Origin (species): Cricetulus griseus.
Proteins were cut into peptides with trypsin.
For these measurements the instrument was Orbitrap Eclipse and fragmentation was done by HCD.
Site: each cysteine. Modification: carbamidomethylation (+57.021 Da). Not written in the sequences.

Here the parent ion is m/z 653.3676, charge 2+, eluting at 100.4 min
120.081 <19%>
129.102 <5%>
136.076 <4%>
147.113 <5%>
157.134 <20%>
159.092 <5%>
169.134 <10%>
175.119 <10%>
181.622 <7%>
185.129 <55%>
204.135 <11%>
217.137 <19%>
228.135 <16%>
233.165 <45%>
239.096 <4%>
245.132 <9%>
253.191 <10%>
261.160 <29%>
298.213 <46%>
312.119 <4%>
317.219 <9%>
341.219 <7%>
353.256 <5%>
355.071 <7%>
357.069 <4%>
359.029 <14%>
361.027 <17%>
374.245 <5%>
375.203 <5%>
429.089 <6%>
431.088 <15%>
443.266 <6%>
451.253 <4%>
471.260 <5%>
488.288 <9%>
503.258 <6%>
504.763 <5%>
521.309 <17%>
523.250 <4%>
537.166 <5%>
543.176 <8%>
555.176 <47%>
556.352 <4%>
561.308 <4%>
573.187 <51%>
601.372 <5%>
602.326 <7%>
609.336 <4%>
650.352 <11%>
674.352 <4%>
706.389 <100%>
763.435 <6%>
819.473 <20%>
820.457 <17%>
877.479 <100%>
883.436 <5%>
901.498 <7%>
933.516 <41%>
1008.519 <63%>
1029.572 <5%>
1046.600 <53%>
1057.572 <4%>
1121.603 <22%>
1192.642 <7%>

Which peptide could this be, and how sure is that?
LALMGGLEGFLGK [99%]

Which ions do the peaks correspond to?
120.08 [F immonium], 129.10 [y1-H2O], 147.11 [y1], 157.13 [a2], 185.13 [b2], 204.14 [y2], 228.14 [int(GGL)], 298.21 [b3], 317.22 [y3], 375.20 [int(GFLG)], 504.76 [y10++], 521.31 [y5], 561.31 [y11++], 650.35 [y6], 763.44 [y7], 820.46 [y8], 877.48 [y9], 1008.52 [y10], 1121.60 [y11], 1192.64 [y12]
Probably mixed in: FILNLPTFSVR (2+), giving 175.12 [y1], 261.16 [b2], 374.25 [b3], 488.29 [b4], 601.37 [b5], 609.34 [y5], 706.39 [y6], 819.47 [y7], 933.52 [y8], 1046.60 [y9]